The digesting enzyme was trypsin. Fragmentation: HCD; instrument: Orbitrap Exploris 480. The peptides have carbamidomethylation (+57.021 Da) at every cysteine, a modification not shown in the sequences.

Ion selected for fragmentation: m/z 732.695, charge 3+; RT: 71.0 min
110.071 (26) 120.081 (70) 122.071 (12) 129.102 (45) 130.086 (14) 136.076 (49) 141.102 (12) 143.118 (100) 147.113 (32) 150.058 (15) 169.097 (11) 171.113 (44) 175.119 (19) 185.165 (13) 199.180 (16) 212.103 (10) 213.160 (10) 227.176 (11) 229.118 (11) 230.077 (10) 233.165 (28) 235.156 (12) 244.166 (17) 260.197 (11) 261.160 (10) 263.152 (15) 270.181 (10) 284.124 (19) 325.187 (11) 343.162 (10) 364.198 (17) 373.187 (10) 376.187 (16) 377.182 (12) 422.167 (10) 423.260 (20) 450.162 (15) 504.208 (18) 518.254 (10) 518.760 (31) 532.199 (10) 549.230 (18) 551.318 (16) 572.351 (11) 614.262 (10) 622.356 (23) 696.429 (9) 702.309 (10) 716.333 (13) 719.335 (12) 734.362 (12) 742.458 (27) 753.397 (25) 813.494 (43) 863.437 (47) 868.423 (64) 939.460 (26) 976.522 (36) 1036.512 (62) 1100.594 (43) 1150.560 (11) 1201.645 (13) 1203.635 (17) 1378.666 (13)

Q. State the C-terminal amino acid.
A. Lysine, i.e. K.

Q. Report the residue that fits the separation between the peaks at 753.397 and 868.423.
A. A gap of 115.026 fits aspartate (D), residue mass 115.027.

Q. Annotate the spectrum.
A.
mz,ion
143.118,a2
868.423,y7
1036.512,y9
136.076,immonium Y
129.102,y1-H2O
171.113,b2
147.113,y1
518.760,y9 2+
939.460,y8
753.397,y6
622.356,y5
423.260,y3
284.124,PAD internal
551.318,y4
450.162,GDNY internal
130.086,y1-NH3
1378.666,y12
185.165,IV-CO internal
141.102,PA-CO internal
377.182,NYV internal
719.335,b7
169.097,PA internal
229.118,LD internal
260.197,y2
1150.560,y10
702.309,b7-NH3
230.077,DN internal
270.181,b3
212.103,NP internal
343.162,LDN internal
213.160,IV internal
614.262,PADMAQ internal

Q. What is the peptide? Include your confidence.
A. GIVGDNYVLDNPADMAQYLK
Reliability: 0.99
Could also be: none in contention

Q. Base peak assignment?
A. Ion: a2. m/z: 143.118. Corresponds to the first 2 residues (GI), charge 1+, minus CO.